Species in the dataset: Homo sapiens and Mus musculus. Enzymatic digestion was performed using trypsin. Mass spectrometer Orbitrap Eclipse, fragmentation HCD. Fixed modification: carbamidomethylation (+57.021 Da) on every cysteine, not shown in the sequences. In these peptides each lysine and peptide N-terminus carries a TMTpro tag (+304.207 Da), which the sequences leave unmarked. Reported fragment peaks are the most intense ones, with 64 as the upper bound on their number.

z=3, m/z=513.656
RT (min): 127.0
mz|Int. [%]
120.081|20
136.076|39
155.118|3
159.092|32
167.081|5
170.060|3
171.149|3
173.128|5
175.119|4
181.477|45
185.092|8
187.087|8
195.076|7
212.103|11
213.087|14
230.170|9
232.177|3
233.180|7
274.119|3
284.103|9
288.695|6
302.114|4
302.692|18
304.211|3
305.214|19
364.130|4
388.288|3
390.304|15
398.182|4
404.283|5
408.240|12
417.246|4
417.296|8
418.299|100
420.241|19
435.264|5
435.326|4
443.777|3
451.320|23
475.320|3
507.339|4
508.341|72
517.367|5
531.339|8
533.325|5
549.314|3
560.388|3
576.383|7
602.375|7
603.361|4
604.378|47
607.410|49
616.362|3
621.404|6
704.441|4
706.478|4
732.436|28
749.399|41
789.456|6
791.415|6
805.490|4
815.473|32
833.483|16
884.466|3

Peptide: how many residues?
Number of residues: 8.

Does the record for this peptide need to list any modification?
Nope.

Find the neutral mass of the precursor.
A neutral mass of 1537.946 Da follows from (m/z − 1.00728) × 3.

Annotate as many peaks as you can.
159.092  imm. W
304.211  y3^2
305.214  tag ion
390.304  a1
418.299  b1
451.320  y1
508.341  y2
576.383  a2
604.378  b2
607.410  y3
704.441  a3
706.478  y4
732.436  b3
805.490  a4
815.473  b4-H2O
833.483  b4

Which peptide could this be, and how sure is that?
#1 LWQTVVGK, 99%

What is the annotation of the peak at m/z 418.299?
The peak at m/z 418.299 is b1: the first residue (L), charge 1+.